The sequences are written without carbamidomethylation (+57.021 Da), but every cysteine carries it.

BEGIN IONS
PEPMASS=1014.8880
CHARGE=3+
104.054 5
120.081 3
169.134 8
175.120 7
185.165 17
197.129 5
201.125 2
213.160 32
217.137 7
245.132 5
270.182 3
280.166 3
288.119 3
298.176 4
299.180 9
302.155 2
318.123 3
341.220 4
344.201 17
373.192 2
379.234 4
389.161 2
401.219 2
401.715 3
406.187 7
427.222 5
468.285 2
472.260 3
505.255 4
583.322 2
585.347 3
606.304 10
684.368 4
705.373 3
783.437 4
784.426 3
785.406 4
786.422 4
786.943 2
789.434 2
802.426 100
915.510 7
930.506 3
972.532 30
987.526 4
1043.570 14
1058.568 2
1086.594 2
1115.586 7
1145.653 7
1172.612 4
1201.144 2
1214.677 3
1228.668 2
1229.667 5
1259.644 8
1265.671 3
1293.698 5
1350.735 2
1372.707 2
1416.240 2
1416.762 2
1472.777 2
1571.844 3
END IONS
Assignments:
  175.120 y_1
  406.187 y_3
  505.255 y_4
  606.304 y_5
  705.373 y_6
  802.426 y_7
  401.715 y_7++
  915.510 y_8
  972.532 y_9
  1043.570 y_10
  1172.612 y_11
  1259.644 y_12
  1201.144 y_22++
  1229.667 y_23++
  1293.698 y_25++
  213.160 b_2
  344.201 b_3
  585.347 b_6
  789.434 b_8
  1145.653 b_11
  318.123 y_2-NH3
  389.161 y_3-NH3
  785.406 y_7-NH3
  185.165 a_2
  169.134 int(PV-CO)
  197.129 int(PV)
  201.125 int(VT)
  217.137 int(LM-CO)
  245.132 int(LM)
  280.166 int(PVT-H2O)
  288.119 int(SEA)
  298.176 int(PVT)
  302.155 int(MLG)
  373.192 int(MLGA)
  427.222 int(PTLD)
  468.285 int(PVTVA)
  104.054 imm M
  120.081 imm F
Rank 1: VLMLGAGFVTRPTLDVLSEAGIPVTVACR (99%)
Formula: C135H228N36O39S2
Precursor mass error: +0.5 ppm
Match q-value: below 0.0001
Precursor neutral mass: 3041.642 Da
Order not shown by the fragments: V1-L2, G5-A6, V9-R11, P12-L17, A27-C28

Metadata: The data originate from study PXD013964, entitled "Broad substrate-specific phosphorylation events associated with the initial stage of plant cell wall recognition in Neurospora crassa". Origin (species): Neurospora crassa. Experimental condition: strain: FGSC 2489; genotype: wild type; medium: Vogel's salts, pre-grown on 2% sucrose; treatment: D-xylose; dose: 2 mM; time: 2 minute. Protein cleavage by trypsin. Instrument used: Q Exactive.